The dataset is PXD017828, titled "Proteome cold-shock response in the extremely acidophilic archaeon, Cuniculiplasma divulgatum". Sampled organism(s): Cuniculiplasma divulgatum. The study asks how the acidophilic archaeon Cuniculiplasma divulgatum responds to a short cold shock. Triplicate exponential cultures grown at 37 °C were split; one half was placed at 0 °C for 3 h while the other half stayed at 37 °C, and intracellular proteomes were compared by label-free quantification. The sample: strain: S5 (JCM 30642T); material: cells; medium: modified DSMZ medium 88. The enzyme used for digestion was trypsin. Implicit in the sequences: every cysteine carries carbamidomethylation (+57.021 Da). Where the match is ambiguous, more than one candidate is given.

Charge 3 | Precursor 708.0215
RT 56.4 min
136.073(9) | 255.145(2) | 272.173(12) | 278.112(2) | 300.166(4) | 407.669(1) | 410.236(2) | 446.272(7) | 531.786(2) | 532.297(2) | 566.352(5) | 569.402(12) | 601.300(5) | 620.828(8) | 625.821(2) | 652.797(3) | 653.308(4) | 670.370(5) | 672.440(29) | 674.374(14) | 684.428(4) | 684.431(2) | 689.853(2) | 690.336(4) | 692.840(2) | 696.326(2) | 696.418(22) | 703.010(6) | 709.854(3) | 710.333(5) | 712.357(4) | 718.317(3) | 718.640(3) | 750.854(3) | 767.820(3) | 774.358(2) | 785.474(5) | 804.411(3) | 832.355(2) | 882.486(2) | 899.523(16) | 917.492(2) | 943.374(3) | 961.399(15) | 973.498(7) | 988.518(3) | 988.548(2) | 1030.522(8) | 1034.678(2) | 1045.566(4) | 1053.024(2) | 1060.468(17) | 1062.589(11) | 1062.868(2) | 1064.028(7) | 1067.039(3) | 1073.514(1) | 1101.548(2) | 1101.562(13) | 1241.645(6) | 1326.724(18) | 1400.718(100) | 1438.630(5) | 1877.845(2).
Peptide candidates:
1. MPETQSGTEVYNTDPLIVK, 90%
Formula: C92H148N22O33S
Source protein: Predicted nucleic-acid-binding protein containing a Zn-ribbon (CPM_1361, A0A1N5VF43)
Residues: 9-27
Fragment ions:
y5 569.40
y6 684.43
y7 785.47
y8 899.52
y9 1062.59
y9^2 531.79
b8 832.36
b9 961.40
b10 1060.47
b13 1438.63
y8-NH3 882.49
y9-NH3 1045.57
b9-H2O 943.37
imm(Y) 136.07